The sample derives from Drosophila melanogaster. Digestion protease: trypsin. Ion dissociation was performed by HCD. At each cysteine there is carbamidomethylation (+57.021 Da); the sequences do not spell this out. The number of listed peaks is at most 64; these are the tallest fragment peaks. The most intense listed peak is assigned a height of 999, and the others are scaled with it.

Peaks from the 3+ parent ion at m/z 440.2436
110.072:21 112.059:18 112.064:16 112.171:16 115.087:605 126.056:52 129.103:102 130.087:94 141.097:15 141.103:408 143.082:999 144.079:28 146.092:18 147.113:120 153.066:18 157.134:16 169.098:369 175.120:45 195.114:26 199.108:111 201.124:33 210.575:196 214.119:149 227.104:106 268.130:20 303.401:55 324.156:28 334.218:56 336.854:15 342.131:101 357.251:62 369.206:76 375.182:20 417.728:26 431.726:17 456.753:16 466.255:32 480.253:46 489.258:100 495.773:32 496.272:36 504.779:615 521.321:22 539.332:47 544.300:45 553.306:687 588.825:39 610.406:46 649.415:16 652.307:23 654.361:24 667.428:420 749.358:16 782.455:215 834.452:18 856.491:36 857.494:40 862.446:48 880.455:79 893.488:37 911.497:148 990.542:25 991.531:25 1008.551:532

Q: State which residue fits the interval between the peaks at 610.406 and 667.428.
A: Spacing 57.022 -> glycine (G), residue mass 57.021.

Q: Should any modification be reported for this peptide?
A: No modification to report.

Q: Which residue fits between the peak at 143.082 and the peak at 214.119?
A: Difference 71.037, in line with alanine (A) (residue mass 71.037).

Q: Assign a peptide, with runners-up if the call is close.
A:
1. AAAPPEDGPRPLK	99%

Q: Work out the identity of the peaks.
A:
147.113: y1
357.251: y3
610.406: y5
667.428: y6
334.218: y6++
782.455: y7
911.497: y8
1008.551: y9
504.779: y9++
553.306: y10++
369.206: y10+++
588.825: y11++
143.082: b2
214.119: b3
129.103: y1-H2O
130.087: y1-NH3
893.488: y8-H2O
990.542: y9-H2O
991.531: y9-NH3
495.773: y9-H2O++
544.300: y10-H2O++
115.087: a2
141.103: int. AP-CO
169.098: int. AP
195.114: int. PP
199.108: int. PE-CO
227.104: int. PE
324.156: int. PPE
342.131: int. PED
652.307: int. PEDGPR
496.272: y9-H2O++ M+1